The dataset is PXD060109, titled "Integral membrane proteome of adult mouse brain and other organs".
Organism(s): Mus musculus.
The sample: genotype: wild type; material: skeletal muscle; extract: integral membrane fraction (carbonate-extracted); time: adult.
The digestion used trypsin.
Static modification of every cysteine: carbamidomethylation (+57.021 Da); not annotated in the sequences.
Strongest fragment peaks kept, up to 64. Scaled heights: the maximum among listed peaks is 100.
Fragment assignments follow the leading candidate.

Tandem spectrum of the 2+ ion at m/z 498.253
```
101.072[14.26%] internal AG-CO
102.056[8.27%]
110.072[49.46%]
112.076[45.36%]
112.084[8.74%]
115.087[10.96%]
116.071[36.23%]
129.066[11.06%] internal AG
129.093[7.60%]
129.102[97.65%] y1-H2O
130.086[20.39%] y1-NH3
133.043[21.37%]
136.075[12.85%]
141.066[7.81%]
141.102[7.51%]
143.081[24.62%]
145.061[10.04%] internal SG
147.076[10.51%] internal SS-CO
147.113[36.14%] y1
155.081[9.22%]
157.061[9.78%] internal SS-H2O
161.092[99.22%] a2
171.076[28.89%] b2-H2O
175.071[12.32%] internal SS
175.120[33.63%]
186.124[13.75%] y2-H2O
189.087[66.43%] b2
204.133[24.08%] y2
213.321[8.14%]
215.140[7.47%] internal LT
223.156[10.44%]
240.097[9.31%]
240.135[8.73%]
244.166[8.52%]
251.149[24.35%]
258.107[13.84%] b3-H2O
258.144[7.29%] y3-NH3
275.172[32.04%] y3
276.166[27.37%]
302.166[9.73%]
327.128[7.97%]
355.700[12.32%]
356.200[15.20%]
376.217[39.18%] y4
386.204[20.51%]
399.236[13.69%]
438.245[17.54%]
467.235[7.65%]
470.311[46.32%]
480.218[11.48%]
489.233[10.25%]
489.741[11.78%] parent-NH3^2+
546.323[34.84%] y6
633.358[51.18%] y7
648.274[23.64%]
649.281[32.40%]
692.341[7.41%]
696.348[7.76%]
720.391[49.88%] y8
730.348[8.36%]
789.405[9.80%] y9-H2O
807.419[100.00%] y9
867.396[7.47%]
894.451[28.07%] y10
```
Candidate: TSSSSGLTAGK
Match probability: 99%
PTMs: none | Monoisotopic mass: 994.4931 Da | Intensity explained: 57% | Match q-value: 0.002 | Protein: MICOS complex subunit Mic60 (Immt, Q8CAQ8) | Residues: 35-45 | Species: Mus musculus | Precursor neutral mass: 994.491 Da